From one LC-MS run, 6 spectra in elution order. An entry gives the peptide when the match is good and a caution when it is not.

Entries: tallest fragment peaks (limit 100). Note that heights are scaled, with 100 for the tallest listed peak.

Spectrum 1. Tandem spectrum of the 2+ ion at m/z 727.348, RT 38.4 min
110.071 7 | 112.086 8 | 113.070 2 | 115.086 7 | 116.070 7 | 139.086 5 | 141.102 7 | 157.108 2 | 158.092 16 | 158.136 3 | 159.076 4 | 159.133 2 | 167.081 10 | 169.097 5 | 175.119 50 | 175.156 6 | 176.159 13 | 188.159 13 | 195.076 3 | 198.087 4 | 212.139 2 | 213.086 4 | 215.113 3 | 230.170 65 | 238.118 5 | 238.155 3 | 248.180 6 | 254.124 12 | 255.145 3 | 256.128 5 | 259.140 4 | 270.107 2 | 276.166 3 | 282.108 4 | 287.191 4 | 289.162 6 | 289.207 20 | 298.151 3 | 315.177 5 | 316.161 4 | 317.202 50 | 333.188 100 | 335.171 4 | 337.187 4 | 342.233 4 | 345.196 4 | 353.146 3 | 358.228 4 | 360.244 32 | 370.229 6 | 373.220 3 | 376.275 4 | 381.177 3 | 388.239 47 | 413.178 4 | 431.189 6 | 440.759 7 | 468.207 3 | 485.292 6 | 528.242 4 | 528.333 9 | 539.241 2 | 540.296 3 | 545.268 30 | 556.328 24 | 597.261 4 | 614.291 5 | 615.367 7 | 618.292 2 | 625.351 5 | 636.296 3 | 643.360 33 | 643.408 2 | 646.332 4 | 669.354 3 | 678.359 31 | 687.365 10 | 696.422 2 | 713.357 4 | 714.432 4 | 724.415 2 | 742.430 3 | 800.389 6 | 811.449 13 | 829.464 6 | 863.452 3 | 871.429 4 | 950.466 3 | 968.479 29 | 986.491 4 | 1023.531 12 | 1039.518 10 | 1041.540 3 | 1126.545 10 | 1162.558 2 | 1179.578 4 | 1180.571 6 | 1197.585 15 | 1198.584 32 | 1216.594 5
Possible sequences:
* (+229.16)-SAPASVS(+79.97)PDGTR (0.99)
Formula: C54[13C]4H98N16[15N]O24P | Explained intensity: 70% | Cleavage: one end was not made by the enzyme | Order not shown by the fragments: P8-D9
Annotated peaks:
112.086: imm. R-NH3
141.102: internal AP-CO
157.108: y1-H2O+
158.092: y1-NH3+
159.076: internal AS
169.097: internal AP
175.119: y1+
213.086: internal PD
230.170: tag ion
238.118: internal PAS-H2O
256.128: internal PAS
259.140: y2-NH3+
270.107: internal PDG
276.166: y2+
289.207: a1+
315.177: y3-H2O+
316.161: y3-NH3+
317.202: b1+
333.188: y3+
360.244: a2+
370.229: b2-H2O+
388.239: b2+
431.189: y4-NH3+
485.292: b3+
528.242: y5-NH3+
528.333: a4+
545.268: y5+
556.328: b4+
614.291: y6-H3PO4+
615.367: a5+
625.351: b5-H2O+
643.360: b5+
678.359: precursor-H3PO4++
713.357: y7-H3PO4+
714.432: a6+
724.415: b6-H2O+
742.430: b6+
800.389: y8-H3PO4+
811.449: b7-H3PO4+
871.429: y9-H3PO4+
968.479: y10-H3PO4+
1023.531: b9-H3PO4+
1039.518: y11-H3PO4+

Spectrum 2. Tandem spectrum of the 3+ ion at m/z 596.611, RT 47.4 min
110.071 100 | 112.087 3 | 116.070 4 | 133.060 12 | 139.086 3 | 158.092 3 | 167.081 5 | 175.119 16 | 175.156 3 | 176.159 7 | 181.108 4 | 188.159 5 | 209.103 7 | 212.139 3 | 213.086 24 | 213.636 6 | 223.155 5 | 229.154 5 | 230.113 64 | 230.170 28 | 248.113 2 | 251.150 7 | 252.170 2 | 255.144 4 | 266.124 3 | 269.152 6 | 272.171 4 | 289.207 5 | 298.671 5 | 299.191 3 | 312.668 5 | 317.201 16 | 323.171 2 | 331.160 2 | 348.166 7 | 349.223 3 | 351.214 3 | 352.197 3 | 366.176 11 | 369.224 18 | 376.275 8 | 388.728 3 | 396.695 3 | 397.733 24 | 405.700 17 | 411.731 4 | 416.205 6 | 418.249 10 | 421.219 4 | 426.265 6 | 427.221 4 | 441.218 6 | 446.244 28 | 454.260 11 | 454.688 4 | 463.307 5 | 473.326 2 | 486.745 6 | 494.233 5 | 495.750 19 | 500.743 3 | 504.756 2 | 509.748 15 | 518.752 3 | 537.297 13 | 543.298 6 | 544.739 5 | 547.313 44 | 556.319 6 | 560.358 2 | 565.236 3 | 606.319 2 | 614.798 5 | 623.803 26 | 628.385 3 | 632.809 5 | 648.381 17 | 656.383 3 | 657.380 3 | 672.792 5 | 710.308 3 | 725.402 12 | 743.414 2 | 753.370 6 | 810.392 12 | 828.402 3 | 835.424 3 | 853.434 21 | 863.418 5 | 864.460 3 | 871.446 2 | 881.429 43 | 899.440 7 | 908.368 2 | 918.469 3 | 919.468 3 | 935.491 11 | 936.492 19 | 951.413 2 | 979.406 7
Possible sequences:
* (+229.16)-SHT(+79.97)SEGAHLDITPN (0.95)
Formula: C69[13C]4H116N20[15N]O29P | Explained intensity: 52% | Cleavage: one end was not made by the enzyme | Order not shown by the fragments: T3-G6, H8-D10
Annotated peaks:
110.071: imm. H
133.060: y1+
181.108: internal AH-CO
209.103: internal AH
213.086: y2-NH3+
223.155: internal HL-CO
230.113: y2+
230.170: tag ion
251.150: internal HL
266.124: internal GAH
269.152: b3-H3PO4++
289.207: a1+
312.668: b4-H3PO4++
317.201: b1+
331.160: y3+
366.176: internal HLD
396.695: y7-NH3++
405.700: b6-H3PO4++
426.265: a2+
427.221: y4-NH3+
441.218: b7-H3PO4++
454.260: b2+
454.688: b6++
509.748: b8-H3PO4++
537.297: b3-H3PO4+
623.803: b10-H3PO4++
672.792: b10++
753.370: b5-H3PO4+
810.392: b6-H3PO4+
863.418: y8-NH3+
881.429: b7-H3PO4+
908.368: b6+
919.468: y9-H2O+
951.413: a7+
979.406: b7+

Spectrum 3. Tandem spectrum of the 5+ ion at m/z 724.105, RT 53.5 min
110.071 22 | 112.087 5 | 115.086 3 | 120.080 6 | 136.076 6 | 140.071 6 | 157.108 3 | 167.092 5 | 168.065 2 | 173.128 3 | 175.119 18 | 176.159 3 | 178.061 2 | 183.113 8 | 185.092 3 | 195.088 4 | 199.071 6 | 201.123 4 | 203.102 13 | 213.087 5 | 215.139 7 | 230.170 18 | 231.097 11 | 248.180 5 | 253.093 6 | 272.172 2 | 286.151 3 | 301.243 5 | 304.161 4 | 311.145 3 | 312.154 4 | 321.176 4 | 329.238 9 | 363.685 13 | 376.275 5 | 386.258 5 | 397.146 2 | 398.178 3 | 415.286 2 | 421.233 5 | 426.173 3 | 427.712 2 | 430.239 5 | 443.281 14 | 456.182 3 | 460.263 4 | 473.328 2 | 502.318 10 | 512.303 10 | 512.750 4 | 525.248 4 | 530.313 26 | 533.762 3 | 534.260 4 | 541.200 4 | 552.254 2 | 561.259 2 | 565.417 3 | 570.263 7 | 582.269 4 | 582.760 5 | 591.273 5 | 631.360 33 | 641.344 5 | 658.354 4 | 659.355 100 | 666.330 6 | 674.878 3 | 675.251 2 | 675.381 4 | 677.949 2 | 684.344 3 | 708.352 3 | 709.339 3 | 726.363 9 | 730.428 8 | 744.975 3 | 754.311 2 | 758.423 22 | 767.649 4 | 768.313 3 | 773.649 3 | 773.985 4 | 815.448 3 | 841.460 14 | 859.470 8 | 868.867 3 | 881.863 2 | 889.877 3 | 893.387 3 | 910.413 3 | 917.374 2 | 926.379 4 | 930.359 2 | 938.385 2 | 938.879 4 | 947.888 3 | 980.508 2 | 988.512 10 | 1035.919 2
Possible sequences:
* (+229.16)-VGGSEVTELSGSGHDSSY(+79.97)YDDRS(+79.97)DHERER selected as M+1 (0.25)
* (+229.16)-VGGSEVTELSGSGHDSSYY(+79.97)DDRS(+79.97)DHERER selected as M+1 (0.20)
* (+229.16)-VGGSEVTELSGSGHDS(+79.97)SYYDDRS(+79.97)DHERER selected as M+1 (0.20)
* (+229.16)-VGGSEVTELSGSGHDSS(+79.97)YYDDRS(+79.97)DHERER selected as M+1 (0.20)
* something else (0.15)
Annotated peaks under the best match:
110.071: imm. H
112.087: imm. R-NH3
136.076: imm. Y
157.108: y1-H2O+
167.092: internal GH-CO
173.128: internal VT-CO
175.119: y1+
183.113: internal VT-H2O
195.088: internal GH
201.123: internal VT
203.102: internal TE-CO
213.087: internal TE-H2O
230.170: tag ion
231.097: internal TE
253.093: internal HD
286.151: y2-H2O+
301.243: a1+
304.161: y2+
329.238: b1+
363.685: y5++
386.258: b2+
397.146: internal SGHD
415.286: a3+
443.281: b3+
460.263: y3+
502.318: a4+
512.303: b4-H2O+
530.313: b4+
533.762: y8-H3PO4++
534.260: y8-H3PO4++ isotope
552.254: internal HERE
591.273: y9-H3PO4++
631.360: a5+
641.344: b5-H2O+
659.355: b5+
708.352: y5-H2O+
709.339: y5-NH3+
726.363: y5+
730.428: a6+
758.423: b6+
841.460: b7-H2O+
859.470: b7+
910.413: y7-H3PO4+
988.512: b8+

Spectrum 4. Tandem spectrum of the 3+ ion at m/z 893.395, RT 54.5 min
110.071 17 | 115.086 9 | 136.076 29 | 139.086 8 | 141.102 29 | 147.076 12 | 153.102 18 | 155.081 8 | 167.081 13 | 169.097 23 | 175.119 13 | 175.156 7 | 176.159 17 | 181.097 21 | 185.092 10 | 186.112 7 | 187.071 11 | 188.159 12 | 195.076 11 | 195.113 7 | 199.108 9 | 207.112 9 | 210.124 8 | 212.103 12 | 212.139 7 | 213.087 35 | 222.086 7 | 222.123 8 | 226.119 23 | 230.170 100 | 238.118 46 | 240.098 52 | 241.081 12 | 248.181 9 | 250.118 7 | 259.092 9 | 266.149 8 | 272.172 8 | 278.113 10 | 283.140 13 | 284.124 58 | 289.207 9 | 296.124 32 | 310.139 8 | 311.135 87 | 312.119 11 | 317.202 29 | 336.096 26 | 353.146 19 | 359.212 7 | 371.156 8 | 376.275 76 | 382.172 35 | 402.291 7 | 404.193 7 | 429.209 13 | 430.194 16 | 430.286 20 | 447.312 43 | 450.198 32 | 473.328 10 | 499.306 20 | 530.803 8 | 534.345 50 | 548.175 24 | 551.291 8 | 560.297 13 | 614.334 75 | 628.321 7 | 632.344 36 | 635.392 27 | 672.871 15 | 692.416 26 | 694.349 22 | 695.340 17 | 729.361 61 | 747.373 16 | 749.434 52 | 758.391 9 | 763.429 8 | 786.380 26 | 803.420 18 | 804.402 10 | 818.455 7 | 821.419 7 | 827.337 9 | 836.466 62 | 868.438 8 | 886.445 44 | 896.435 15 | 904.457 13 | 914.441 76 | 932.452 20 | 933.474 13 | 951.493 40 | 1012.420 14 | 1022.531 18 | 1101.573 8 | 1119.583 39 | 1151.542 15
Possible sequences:
* (+229.16)-SLS(+79.97)DN(+0.98)GQPGT(+79.97)PDPADSGGTSAK(+229.16) (0.90)
Formula: C98[13C]8H172N26[15N]2O48P2 | Explained intensity: 48% | Order not shown by the fragments: S3-N5, G6-Q7, P8-D12
Annotated peaks:
230.170: tag ion
283.140: internal GQP
284.124: internal DPA
289.207: a1+
310.139: internal PDP
317.202: b1+
336.096: internal PGT(+79.97)
371.156: internal PADS
376.275: y1+
402.291: a2+
430.286: b2+
447.312: y2+
499.306: b3-H3PO4+
534.345: y3+
548.175: internal PGT(+79.97)PD
551.291: y10-H2O++
560.297: y10++
614.334: b4-H3PO4+
635.392: y4+
692.416: y5+
729.361: b5-H3PO4+
749.434: y6+
786.380: b6-H3PO4+
818.455: y7-H2O+
827.337: b5+
836.466: y7+
914.441: b7-H3PO4+
951.493: y8+
1012.420: b7+
1022.531: y9+
1101.573: y10-H2O+
1119.583: y10+

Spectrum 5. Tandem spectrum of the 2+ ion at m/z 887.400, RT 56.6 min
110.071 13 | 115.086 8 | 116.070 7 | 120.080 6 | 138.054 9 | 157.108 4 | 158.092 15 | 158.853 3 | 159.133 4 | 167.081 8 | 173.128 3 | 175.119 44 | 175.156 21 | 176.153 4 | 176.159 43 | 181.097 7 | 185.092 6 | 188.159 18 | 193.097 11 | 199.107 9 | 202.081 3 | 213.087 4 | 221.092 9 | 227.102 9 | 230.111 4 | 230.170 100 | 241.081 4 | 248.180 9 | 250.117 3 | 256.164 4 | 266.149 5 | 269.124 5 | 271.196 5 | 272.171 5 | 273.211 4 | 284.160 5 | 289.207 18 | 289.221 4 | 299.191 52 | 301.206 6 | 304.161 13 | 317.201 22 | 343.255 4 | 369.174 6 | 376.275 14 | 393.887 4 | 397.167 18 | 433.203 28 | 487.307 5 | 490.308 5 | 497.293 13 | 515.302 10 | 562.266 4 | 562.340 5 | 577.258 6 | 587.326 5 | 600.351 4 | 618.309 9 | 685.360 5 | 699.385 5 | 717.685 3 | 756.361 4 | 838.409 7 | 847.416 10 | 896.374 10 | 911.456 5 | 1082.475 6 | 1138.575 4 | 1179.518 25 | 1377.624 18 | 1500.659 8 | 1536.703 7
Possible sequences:
* (+229.16)-S(+79.97)PTPSVFNSDEER (0.99)
Formula: C69[13C]4H114N18[15N]O30P | Explained intensity: 42% | Cleavage: one end was not made by the enzyme | Order not shown by the fragments: P2-T3, S5-V6, F7-D10
Annotated peaks:
120.080: imm. F
157.108: y1-H2O+
158.092: y1-NH3+
175.119: y1+
230.170: tag ion
266.149: internal PSV-H2O
284.160: internal PSV
304.161: y2+
369.174: a1+
397.167: b1+
433.203: y3+
497.293: b3-H3PO4+
577.258: b3-H2O+
838.409: precursor-H3PO4++
896.374: y7+
1082.475: y9+
1179.518: y10+
1377.624: y12+

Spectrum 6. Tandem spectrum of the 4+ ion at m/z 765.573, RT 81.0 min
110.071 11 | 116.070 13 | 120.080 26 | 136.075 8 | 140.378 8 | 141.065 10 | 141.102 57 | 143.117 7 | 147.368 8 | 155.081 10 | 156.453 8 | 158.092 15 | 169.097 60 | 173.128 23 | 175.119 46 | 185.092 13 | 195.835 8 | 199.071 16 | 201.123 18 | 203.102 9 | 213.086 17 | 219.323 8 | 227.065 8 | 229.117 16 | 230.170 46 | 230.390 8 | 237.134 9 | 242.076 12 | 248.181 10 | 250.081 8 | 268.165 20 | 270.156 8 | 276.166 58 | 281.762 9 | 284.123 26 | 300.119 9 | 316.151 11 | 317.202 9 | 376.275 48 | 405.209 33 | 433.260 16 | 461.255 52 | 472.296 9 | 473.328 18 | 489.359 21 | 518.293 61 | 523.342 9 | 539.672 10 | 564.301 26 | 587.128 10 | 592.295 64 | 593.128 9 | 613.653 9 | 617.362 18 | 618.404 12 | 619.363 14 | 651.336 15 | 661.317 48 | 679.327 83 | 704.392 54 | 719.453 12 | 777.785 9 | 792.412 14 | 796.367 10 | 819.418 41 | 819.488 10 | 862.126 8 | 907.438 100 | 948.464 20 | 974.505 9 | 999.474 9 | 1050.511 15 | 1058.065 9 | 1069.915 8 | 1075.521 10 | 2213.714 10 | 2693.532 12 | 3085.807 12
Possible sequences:
* (+229.16)-SGSMSLDPAVADGSES(+79.97)ET(+79.97)EDSVLETR selected as M+1 (0.60)
* (+229.16)-SGSMSLDPAVADGS(+79.97)ES(+79.97)ETEDSVLETR selected as M+1 (0.20)
* (+229.16)-SGSMSLDPAVADGS(+79.97)ESET(+79.97)EDSVLETR selected as M+1 (0.15)
Annotated peaks under the best match:
141.102: internal PA-CO
158.092: y1-NH3+
169.097: internal PA
173.128: internal SL-CO
175.119: y1+
185.092: internal DP-CO
201.123: internal SL
213.086: internal DP
229.117: internal LD
230.170: tag ion
268.165: internal PAV
276.166: y2+
284.123: internal DPA
316.151: internal SLD
317.202: b1+
405.209: y3+
433.260: a3+
461.255: b3+
518.293: y4+
564.301: a4+
592.295: b4+
617.362: y5+
651.336: a5+
661.317: b5-H2O+
679.327: b5+
704.392: y6+
777.785: y12++
792.412: b6+
819.418: y7+
907.438: b7+
948.464: y8+
1075.521: b9+

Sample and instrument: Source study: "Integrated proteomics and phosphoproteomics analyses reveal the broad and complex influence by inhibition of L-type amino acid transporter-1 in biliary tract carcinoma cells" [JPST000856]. Biological source: Homo sapiens. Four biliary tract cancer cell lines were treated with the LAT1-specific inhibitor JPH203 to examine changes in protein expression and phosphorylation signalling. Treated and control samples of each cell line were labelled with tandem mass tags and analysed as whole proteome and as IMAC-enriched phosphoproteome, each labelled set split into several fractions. Sample conditions: strain: KKU-100; material: biliary tract cancer cells; extract: IMAC phosphopeptide enrichment. Proteins were digested with trypsin. The instrument used was Q Exactive.